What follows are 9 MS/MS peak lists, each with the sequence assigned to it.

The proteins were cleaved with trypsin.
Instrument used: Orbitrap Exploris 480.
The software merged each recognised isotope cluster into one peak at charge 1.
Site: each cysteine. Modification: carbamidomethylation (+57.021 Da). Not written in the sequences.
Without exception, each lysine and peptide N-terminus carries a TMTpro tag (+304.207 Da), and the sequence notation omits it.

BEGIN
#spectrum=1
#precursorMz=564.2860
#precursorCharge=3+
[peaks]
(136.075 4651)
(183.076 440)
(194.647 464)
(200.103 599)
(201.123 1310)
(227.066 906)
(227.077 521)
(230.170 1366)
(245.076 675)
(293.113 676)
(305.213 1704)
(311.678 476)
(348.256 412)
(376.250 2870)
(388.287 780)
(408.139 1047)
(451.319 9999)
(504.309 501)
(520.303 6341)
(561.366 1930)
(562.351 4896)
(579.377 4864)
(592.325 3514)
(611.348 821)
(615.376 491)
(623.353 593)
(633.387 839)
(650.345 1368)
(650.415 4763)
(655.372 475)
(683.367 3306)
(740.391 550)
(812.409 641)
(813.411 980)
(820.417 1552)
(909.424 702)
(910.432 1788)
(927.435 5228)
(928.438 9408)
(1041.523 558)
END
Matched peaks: 451.319 y1, 611.348 y2, 740.391 y3, 592.325 b3, 820.417 b5, 305.213 intact tag
Putative IDs:
#1 TDAPMMECK (confidence 0.99)
Modifications: only the fixed ones; Calculated mass: 1689.8385 Da

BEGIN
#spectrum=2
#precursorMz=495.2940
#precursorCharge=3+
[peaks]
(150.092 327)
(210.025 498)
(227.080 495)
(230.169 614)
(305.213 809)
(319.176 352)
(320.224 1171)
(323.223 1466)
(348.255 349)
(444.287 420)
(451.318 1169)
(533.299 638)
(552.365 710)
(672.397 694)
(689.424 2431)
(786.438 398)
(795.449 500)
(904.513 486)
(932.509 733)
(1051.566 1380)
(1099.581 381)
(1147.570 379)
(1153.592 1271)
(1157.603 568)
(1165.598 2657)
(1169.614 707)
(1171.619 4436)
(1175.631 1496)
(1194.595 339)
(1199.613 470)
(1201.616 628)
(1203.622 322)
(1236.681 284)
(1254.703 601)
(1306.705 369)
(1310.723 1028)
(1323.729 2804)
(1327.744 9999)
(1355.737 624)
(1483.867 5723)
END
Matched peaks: 451.318 y1, 552.365 y2, 795.449 y4, 689.424 b3, 932.509 b5, 672.397 b3-NH3, 786.438 b4-NH3, 904.513 a5, 1483.867 prec, 305.213 intact tag
Putative IDs:
#1 RLDNETK (confidence 0.90)
Modifications: only the fixed ones; Calculated mass: 1482.8651 Da

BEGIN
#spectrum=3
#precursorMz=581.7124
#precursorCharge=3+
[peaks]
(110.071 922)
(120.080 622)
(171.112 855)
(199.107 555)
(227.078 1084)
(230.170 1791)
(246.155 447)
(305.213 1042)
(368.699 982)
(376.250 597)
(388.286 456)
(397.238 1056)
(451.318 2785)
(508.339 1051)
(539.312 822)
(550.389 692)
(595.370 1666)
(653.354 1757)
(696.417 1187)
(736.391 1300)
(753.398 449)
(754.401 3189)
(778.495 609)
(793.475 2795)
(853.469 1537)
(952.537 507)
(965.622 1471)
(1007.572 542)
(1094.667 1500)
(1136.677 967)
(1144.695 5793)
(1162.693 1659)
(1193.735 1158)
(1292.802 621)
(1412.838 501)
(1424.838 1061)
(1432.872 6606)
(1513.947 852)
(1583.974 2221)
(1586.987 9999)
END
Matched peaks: 451.318 y1, 550.389 y2, 778.495 y4, 965.622 b3, 1094.667 b4, 1193.735 b5, 1292.802 b6, 305.213 intact tag
Putative IDs:
#1 KLDEVVK (confidence 0.90)
Modifications: only the fixed ones; Calculated mass: 1742.1124 Da

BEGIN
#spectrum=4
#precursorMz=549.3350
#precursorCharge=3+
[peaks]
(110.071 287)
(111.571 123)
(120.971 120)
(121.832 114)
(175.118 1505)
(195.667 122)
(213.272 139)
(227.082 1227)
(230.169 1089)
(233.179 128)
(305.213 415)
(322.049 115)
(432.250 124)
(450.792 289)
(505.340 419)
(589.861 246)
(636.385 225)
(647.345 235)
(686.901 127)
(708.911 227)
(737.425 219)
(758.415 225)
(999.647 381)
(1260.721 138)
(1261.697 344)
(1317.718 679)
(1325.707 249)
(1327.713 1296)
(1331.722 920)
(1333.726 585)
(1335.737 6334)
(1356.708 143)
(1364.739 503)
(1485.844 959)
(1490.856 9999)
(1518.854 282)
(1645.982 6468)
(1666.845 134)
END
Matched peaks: 175.118 y1, 432.250 y4, 647.345 y6, 589.861 y8^2, 450.792 b2^2, 999.647 b3, 636.385 b6^2, 686.901 b7^2, 1645.982 prec, 305.213 intact tag
Putative IDs:
#1 YKVSQGTVR (confidence 0.90)
Modifications: only the fixed ones; Calculated mass: 1644.9808 Da

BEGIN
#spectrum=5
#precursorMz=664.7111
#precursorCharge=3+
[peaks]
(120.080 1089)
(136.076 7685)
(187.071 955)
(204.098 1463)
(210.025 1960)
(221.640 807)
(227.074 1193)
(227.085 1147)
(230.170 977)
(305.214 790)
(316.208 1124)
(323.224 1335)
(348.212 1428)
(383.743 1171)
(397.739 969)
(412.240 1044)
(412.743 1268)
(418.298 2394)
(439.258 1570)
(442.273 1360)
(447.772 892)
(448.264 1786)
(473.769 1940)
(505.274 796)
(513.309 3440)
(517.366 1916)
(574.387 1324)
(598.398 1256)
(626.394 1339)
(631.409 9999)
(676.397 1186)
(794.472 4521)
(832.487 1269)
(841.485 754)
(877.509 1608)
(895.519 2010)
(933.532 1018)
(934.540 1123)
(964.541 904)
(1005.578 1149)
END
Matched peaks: 676.397 y6, 832.487 y8, 933.532 y9, 442.273 b1, 221.640 b1^2, 513.309 b2, 626.394 b3, 841.485 b5, 348.212 b4-H2O^2, 412.240 b5-H2O^2, 598.398 a3, 120.080 imm(F), 305.214 intact tag, 934.540 y9 iso1
Putative IDs:
#1 HALSQFATGVTVVTTR (confidence 0.90)
Modifications: only the fixed ones; Calculated mass: 1991.1125 Da

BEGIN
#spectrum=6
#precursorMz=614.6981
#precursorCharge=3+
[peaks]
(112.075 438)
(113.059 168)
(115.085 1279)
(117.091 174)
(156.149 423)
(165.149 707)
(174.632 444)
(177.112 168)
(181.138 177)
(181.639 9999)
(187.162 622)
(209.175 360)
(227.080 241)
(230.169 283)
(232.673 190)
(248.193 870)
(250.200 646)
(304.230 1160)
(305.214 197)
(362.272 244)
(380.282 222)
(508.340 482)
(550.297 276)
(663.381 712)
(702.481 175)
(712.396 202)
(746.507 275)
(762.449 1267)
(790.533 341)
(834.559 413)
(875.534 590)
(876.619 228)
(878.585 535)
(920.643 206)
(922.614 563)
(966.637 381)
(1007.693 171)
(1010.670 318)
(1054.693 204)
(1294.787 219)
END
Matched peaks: 508.340 y2, 712.396 y4, 550.297 b2, 663.381 b3, 762.449 b4, 875.534 b5, 305.214 intact tag
Putative IDs:
#1 MNIVILAAGM[+15.9949]GK (confidence 0.90)
Modifications: oxidation on M10; Calculated mass: 1841.0764 Da

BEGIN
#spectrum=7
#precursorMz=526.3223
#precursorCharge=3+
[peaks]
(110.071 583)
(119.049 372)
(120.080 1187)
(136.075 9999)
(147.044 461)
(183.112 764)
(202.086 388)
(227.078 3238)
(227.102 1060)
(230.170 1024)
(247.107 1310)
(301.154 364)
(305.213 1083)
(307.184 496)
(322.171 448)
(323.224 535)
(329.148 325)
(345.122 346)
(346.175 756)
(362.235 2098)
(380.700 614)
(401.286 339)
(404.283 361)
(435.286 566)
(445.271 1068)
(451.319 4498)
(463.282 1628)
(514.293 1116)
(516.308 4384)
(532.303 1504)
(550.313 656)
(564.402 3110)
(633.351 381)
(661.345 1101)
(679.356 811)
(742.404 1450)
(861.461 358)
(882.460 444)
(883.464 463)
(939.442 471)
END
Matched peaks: 451.319 y1, 564.402 y2, 362.235 b1, 516.308 b3, 742.404 b5, 882.460 b7-H2O, 305.213 intact tag, 883.464 b7-H2O iso1
Putative IDs:
#1 GPGPEASLLK (confidence 0.99)
Modifications: only the fixed ones; Calculated mass: 1575.9481 Da

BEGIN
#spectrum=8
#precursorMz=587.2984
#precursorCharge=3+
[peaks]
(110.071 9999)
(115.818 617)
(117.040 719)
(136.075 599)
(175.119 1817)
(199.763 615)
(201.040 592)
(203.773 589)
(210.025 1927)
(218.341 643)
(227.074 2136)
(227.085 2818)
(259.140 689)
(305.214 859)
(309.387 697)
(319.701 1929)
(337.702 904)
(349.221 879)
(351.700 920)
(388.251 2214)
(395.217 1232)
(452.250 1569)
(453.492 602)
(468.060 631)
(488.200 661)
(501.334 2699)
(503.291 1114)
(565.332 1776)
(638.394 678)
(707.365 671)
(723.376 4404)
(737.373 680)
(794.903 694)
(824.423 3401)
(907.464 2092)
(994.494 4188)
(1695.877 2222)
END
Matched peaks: 175.119 y1, 503.291 y5, 723.376 y7, 824.423 y8, 452.250 b1, 565.332 b2, 351.700 b3^2, 395.217 b4^2, 259.140 y2-NH3, 907.464 y9-CH4SO, 994.494 y10-CH4SO, 501.334 b2-CH4SO, 638.394 b3-CH4SO, 110.071 imm(H), 136.075 imm(Y), 305.214 intact tag
Putative IDs:
#1 M[+15.9949]IHSM[+15.9949]TGYGVATR (confidence 0.99)
Modifications: oxidation on M1 and oxidation on M5; Calculated mass: 1758.8718 Da

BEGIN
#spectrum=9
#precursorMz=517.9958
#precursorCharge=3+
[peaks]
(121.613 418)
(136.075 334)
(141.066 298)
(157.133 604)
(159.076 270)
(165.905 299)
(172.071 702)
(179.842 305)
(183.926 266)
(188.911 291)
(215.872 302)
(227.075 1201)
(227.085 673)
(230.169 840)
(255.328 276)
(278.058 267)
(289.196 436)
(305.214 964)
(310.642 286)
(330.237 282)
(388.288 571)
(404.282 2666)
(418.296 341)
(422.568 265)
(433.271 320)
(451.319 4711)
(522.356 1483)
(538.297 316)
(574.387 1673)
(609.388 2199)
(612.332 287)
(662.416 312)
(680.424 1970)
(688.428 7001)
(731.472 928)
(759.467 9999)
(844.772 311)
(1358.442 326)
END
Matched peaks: 451.319 y1, 522.356 y2, 609.388 y3, 680.424 y4, 404.282 b1, 574.387 b3, 688.428 b4, 759.467 b5, 662.416 y4-H2O, 731.472 a5, 141.066 internal AS-H2O, 159.076 internal AS, 172.071 internal GN, 305.214 intact tag
Putative IDs:
#1 VLGNAIASAK (confidence 0.99)
Modifications: only the fixed ones; Calculated mass: 1550.9641 Da